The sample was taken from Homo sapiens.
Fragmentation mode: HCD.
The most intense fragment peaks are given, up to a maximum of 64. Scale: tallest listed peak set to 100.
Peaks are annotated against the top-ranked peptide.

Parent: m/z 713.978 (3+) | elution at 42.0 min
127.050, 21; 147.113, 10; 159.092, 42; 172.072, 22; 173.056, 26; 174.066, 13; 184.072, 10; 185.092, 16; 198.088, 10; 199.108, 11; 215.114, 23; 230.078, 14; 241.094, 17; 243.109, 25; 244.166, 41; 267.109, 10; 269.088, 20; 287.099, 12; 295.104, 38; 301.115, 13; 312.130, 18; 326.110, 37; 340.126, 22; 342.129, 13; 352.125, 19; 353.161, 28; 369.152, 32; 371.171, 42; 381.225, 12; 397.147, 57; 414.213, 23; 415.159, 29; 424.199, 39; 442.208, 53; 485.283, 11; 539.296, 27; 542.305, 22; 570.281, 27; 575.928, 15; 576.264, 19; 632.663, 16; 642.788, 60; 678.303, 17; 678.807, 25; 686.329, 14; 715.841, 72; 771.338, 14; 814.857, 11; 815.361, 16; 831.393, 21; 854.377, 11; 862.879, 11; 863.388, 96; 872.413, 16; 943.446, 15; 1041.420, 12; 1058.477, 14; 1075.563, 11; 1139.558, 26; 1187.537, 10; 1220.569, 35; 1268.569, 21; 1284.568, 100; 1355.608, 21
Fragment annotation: 147.113 y1+, 244.166 y2+, 381.225 y3+, 539.296 y5+, 686.329 y6+, 872.413 y7+, 943.446 y8+, 1058.477 y9+, 1284.568 y11+, 642.788 y11++, 1355.608 y12+, 678.303 y12++, 771.338 y13++, 814.857 y14++, 863.388 y15++, 173.056 b2+, 230.078 b3+, 287.099 b4+, 415.159 b6+, 1220.569 y11-CH4SO+, 831.393 y15-CH4SO++, 854.377 y15-H2O++, 269.088 b4-H2O+, 326.110 b5-H2O+, 397.147 b6-H2O+, 172.072 internal GGG, 185.092 internal PS, 243.109 internal GGGA, 342.129 internal PED, 353.161 internal PSW-H2O, 371.171 internal PSW, 442.208 internal APSW, 159.092 imm. W, 678.807 y12++ 13C, 815.361 y14++ 13C
Match: GDGGGAPSWAPEDAWM[Oxidation]GTHPK
ID confidence: almost certain
Mods: oxidation on M16
Formula: C93H130N26O31S
From protein: tRNA-splicing endonuclease subunit Sen15 (TSEN15, Q8WW01)
Protein's organism: Homo sapiens
Neutral mass: 2138.912 Da
Order not shown by the fragments: G1-D2, G5-A6, P11-E12, G17-T18